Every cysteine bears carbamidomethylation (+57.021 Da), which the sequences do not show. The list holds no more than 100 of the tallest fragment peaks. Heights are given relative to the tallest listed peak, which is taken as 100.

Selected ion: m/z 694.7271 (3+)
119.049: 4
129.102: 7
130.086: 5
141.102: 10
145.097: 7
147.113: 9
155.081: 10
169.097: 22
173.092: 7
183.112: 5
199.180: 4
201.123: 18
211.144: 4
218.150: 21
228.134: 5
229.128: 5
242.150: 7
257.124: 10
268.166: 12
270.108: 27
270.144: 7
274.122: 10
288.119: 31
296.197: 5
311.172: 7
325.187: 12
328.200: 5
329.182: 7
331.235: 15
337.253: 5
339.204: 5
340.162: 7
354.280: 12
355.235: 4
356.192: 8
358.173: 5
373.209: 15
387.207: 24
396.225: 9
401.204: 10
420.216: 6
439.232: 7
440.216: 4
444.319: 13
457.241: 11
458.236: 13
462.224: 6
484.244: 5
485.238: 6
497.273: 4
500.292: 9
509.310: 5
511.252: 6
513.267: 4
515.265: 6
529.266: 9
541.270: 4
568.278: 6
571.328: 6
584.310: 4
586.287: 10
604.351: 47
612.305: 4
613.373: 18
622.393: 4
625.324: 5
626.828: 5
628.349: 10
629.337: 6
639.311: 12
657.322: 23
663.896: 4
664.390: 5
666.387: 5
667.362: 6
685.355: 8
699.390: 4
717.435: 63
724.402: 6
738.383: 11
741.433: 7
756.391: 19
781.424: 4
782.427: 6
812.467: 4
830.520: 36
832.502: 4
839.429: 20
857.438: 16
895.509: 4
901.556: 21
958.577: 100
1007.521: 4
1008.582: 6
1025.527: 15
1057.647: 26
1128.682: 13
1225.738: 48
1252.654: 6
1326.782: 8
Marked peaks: 147.113 = y(1); 218.150 = y(2); 331.235 = y(3); 444.319 = y(4); 604.351 = y(5); 717.435 = y(6); 830.520 = y(7); 901.556 = y(8); 958.577 = y(9); 1057.647 = y(10); 1128.682 = y(11); 1225.738 = y(12); 613.373 = y(12)²⁺; 1326.782 = y(13); 663.896 = y(13)²⁺; 173.092 = b(2); 288.119 = b(3); 401.204 = b(4); 529.266 = b(6); 586.287 = b(7); 657.322 = b(8); 756.391 = b(9); 857.438 = b(10); 1025.527 = b(12); 1252.654 = b(15); 129.102 = y(1)-H2O; 130.086 = y(1)-NH3; 201.123 = y(2)-NH3; 155.081 = b(2)-H2O; 270.108 = b(3)-H2O; 440.216 = b(5)-H2O; 511.252 = b(6)-H2O; 568.278 = b(7)-H2O; 639.311 = b(8)-H2O; 738.383 = b(9)-H2O; 839.429 = b(10)-H2O; 1007.521 = b(12)-H2O; 145.097 = a(2); 373.209 = a(4); 141.102 = PA-CO internal; 169.097 = PA internal; 228.134 = GAV internal; 242.150 = IGA internal; 257.124 = GAGA internal; 268.166 = PAV internal; 270.144 = TPA internal; 274.122 = LC internal; 325.187 = PAVG internal; 329.182 = GAVT internal; 355.235 = GALL internal; 387.207 = LLC internal; 396.225 = PAVGA internal; 500.292 = LLCL internal; 509.310 = PAVGAL internal
Top candidate: ATDIGAGAVTPAVGALLCLLAK
Match confidence: 99%
Mods: only the fixed ones; Molecular formula: C92H160N24O28S; Precursor mass error: +1.9 ppm; Intensity explained: 77%; Bond coverage: 19 of 21; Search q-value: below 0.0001; Source protein: Probable O-methyltransferase Rv1220c (Rv1220c, P9WJZ7); Position in protein: 43-64; Organism: Mycobacterium tuberculosis

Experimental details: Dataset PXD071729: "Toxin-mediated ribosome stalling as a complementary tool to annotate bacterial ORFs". Sample organism: Mycobacterium tuberculosis H37Rv. The enzyme used for digestion was trypsin. Measured on Orbitrap Eclipse.